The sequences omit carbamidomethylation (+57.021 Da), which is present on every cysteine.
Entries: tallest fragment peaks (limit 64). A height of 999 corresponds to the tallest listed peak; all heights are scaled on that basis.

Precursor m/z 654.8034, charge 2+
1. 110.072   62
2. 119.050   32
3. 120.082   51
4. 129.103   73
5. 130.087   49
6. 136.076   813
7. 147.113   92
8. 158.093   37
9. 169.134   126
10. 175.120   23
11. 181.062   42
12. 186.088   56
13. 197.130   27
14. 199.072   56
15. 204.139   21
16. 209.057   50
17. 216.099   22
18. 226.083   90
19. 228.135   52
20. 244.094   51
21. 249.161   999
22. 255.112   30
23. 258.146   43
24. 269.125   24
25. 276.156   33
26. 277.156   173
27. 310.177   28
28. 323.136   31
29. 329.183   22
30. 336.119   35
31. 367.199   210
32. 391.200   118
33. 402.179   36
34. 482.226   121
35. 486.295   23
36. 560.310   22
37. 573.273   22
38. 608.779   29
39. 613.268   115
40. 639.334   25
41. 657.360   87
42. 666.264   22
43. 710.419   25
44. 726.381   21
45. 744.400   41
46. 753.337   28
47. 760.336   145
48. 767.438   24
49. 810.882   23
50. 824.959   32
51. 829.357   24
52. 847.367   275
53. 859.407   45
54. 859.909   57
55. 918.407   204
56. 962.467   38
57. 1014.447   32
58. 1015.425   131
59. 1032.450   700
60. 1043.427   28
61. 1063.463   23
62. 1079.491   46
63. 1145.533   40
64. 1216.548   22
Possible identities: {"YINASFMDGYK": 0.99}
Formula: C60H85N13O18S
Theoretical neutral mass: 1307.5856 Da
Precursor mass error: +5.1 ppm
Share of listed intensity explained: 76%
Cleavages seen: 10 of 10
Order not fixed by the main ion series: none
Explained peaks:
1. 110.072   62 "?"
2. 119.050   32 "?"
3. 120.082   51 "immonium F"
4. 129.103   73 "y1-H2O"
5. 130.087   49 "y1-NH3"
6. 136.076   813 "immonium Y"
7. 147.113   92 "y1"
8. 158.093   37 "int(NA-CO)"
9. 169.134   126 "?"
10. 175.120   23 "?"
11. 181.062   42 "?"
12. 186.088   56 "int(NA)"
13. 197.130   27 "?"
14. 199.072   56 "?"
15. 204.139   21 "?"
16. 209.057   50 "?"
17. 216.099   22 "?"
18. 226.083   90 "?"
19. 228.135   52 "int(IN)"
20. 244.094   51 "?"
21. 249.161   999 "a2"
22. 255.112   30 "?"
23. 258.146   43 "?"
24. 269.125   24 "?"
25. 276.156   33 "?"
26. 277.156   173 "b2"
27. 310.177   28 "y2"
28. 323.136   31 "?"
29. 329.183   22 "?"
30. 336.119   35 "int(DGY)"
31. 367.199   210 "y3"
32. 391.200   118 "b3"
33. 402.179   36 "?"
34. 482.226   121 "y4"
35. 486.295   23 "?"
36. 560.310   22 "?"
37. 573.273   22 "y10²⁺"
38. 608.779   29 "?"
39. 613.268   115 "y5"
40. 639.334   25 "?"
41. 657.360   87 "?"
42. 666.264   22 "?"
43. 710.419   25 "?"
44. 726.381   21 "?"
45. 744.400   41 "?"
46. 753.337   28 "?"
47. 760.336   145 "y6"
48. 767.438   24 "?"
49. 810.882   23 "?"
50. 824.959   32 "?"
51. 829.357   24 "y7-H2O"
52. 847.367   275 "y7"
53. 859.407   45 "?"
54. 859.909   57 "?"
55. 918.407   204 "y8"
56. 962.467   38 "?"
57. 1014.447   32 "y9-H2O"
58. 1015.425   131 "y9-NH3"
59. 1032.450   700 "y9"
60. 1043.427   28 "?"
61. 1063.463   23 "?"
62. 1079.491   46 "?"
63. 1145.533   40 "y10"
64. 1216.548   22 "?"

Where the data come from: The sample was prepared from Homo sapiens. Method used for fragmentation: HCD.